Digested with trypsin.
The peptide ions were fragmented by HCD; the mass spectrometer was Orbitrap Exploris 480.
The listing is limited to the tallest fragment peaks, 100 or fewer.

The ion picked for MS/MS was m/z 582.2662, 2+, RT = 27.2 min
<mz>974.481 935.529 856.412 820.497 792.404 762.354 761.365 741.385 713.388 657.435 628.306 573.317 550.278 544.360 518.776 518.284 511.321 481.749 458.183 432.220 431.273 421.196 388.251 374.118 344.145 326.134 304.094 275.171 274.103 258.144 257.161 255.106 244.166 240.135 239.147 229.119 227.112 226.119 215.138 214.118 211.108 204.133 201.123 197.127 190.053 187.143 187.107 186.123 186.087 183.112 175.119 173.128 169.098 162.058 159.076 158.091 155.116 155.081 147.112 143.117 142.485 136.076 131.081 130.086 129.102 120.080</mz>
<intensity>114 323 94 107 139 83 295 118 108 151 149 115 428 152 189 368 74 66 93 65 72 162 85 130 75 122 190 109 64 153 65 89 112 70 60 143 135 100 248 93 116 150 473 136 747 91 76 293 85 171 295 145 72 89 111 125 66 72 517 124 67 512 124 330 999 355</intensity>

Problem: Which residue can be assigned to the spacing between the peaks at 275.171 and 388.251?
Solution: With a residue mass of 113.084, leucine or isoleucine (L/I) matches the gap of 113.080.

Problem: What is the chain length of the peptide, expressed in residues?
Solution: Length: 9 residues.

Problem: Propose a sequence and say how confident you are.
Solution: [Acetyl]-M[Oxidation]NVDEEIQK
Confidence: 99%

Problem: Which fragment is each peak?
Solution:
m/z 147.112: y1
m/z 275.171: y2
m/z 388.251: y3
m/z 761.365: y6
m/z 974.481: y8
m/z 190.053: b1
m/z 304.094: b2
m/z 129.102: y1-H2O
m/z 130.086: y1-NH3
m/z 257.161: y2-H2O
m/z 258.144: y2-NH3
m/z 162.058: a1
m/z 326.134: int. VDE-H2O
m/z 344.145: int. VDE
m/z 374.118: int. DEE
m/z 458.183: int. NVDE

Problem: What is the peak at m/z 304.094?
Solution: The signal at m/z 304.094 corresponds to b2, namely the first 2 residues (MN), charge 1+.

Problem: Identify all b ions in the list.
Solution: b1 and b2.

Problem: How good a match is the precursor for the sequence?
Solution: The theoretical value, m/z 582.2661, yields a relative error of +0.2 ppm.